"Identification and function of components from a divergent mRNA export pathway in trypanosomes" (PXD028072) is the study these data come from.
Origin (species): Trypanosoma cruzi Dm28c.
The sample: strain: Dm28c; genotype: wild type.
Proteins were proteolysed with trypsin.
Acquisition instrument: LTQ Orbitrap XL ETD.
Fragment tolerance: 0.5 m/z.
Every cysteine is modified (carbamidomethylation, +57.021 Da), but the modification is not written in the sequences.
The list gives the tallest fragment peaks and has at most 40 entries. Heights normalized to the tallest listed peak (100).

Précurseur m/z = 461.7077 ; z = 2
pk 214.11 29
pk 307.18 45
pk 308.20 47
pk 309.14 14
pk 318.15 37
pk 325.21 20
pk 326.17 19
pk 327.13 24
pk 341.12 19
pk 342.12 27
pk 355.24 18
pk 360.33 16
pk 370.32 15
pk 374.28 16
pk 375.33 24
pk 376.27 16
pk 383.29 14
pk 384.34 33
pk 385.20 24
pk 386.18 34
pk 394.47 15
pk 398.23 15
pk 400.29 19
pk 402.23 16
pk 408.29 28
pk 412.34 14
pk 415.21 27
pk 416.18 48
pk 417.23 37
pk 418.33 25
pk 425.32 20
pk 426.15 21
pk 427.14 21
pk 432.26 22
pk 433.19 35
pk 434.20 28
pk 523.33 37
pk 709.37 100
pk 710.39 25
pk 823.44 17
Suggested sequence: VNWDTCK
Est. probability: 0.98
PTMs: only the fixed ones
Explained intensity: 33%
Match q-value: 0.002
Order not shown by the fragments: C6-K7
What each peak is: 214.11 = b2, 307.18 = y2, 355.24 = y5 2+, 383.29 = b3-NH3, 400.29 = b3, 408.29 = y3, 412.34 = y6 2+, 523.33 = y4, 709.37 = y5, 710.39 = y5 iso1, 823.44 = y6